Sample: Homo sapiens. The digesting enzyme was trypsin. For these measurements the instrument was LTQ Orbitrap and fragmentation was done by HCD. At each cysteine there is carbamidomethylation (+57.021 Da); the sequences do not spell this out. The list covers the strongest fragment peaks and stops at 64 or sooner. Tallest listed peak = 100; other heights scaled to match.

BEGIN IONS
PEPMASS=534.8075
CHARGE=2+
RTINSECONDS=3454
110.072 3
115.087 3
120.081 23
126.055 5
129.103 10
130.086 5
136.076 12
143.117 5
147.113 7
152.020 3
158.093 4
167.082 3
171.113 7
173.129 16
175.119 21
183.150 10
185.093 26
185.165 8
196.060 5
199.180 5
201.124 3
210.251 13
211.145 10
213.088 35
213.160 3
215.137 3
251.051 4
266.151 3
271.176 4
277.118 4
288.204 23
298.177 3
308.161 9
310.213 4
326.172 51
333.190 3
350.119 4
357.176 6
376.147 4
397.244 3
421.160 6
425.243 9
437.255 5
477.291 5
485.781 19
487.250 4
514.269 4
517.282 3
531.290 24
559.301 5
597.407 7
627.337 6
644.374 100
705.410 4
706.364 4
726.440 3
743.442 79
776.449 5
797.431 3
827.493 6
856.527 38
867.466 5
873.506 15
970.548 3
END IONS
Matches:
1) DPLVLNEIR 99%
Modifications: none
Calculated mass: 1067.5975 Da
Mass error: +2.7 ppm
Matched intensity: 65%
Bonds covered: 7 of 8
Source protein: 17S U2 SnRNP complex component HTATSF1 (HTATSF1, O43719)
Taxon: Homo sapiens
Observed mass: 1067.600 Da
Termini: one end was not made by the enzyme
Order taken from the database: N6-E7
Peak identities:
175.119: y1
288.204: y2
531.290: y4
266.151: y4++
644.374: y5
743.442: y6
856.527: y7
477.291: y8++
213.088: b2
326.172: b3
425.243: b4
158.093: y1-NH3
271.176: y2-NH3
308.161: b3-H2O
185.093: a2
298.177: a3
397.244: a4
183.150: int(PL-CO)
185.165: int(LV-CO)
211.145: int(PL)
213.160: int(LV)
310.213: int(PLV)
357.176: int(LNE)